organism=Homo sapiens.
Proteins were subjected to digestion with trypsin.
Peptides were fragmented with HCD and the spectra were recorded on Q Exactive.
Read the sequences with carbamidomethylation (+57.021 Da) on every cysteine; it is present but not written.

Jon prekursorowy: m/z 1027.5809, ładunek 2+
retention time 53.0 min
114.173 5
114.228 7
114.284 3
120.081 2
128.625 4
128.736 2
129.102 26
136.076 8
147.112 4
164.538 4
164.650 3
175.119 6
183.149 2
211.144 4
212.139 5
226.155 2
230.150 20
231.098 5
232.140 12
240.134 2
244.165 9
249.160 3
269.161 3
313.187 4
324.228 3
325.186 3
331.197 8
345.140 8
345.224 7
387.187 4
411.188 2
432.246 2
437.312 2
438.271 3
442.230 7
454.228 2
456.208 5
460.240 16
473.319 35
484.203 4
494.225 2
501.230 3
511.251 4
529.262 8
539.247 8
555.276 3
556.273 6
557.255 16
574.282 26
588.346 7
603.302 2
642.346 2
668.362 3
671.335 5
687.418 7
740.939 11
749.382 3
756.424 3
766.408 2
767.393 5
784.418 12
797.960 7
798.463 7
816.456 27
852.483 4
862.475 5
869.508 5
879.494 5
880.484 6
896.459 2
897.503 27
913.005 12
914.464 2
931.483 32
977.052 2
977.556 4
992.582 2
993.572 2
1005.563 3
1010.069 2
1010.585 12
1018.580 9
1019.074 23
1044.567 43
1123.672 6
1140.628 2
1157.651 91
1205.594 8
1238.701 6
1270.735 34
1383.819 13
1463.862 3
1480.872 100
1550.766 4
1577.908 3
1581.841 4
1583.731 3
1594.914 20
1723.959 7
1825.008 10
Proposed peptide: TKTENPLILIDEVDKIGR
Confidence: high
Lower-ranked matches: none in contention
PTMs: none; Formula: C90H156N24O30; Precursor mass error: +2.6 ppm; Share of listed intensity explained: 81%; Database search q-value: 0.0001; Protein: Lon protease homolog, mitochondrial (LONP1, P36776); Location: 580-597; Organism: Homo sapiens; Order taken from the database: none
Annotation: 175.119 [y1], 183.149 [internal-PL-CO], 211.144 [internal-PL], 212.139 [b2-H2O], 230.150 [b2], 231.098 [internal-TE], 232.140 [y2], 313.187 [b3-H2O], 324.228 [internal-PLI], 325.186 [internal-NPL], 331.197 [b3], 345.140 [internal-TEN], 345.224 [y3], 432.246 [a4], 437.312 [internal-PLIL], 438.271 [internal-NPLI], 442.230 [b4-H2O], 454.228 [internal-ENPL], 460.240 [b4], 473.319 [y4], 556.273 [b5-H2O], 557.255 [b5-NH3], 574.282 [b5], 588.346 [y5], 671.335 [b6], 687.418 [y6], 740.939 [y13²⁺], 756.424 [a7], 766.408 [b7-H2O], 767.393 [b7-NH3], 784.418 [b7], 797.960 [y14²⁺], 798.463 [y14²⁺ M+1], 816.456 [y7], 862.475 [y15²⁺], 869.508 [a8], 879.494 [b8-H2O], 880.484 [b8-NH3], 897.503 [b8], 913.005 [y16²⁺], 914.464 [y8-NH3], 931.483 [y8], 977.052 [y17²⁺], 977.556 [y17²⁺ M+1], 992.582 [b9-H2O], 1010.585 [b9], 1018.580 [precursor-H2O²⁺], 1019.074 [precursor-NH3²⁺], 1044.567 [y9], 1123.672 [b10], 1140.628 [y10-NH3], 1157.651 [y10], 1238.701 [b11], 1270.735 [y11], 1383.819 [y12], 1480.872 [y13], 1581.841 [b14], 1594.914 [y14], 1723.959 [y15], 1825.008 [y16]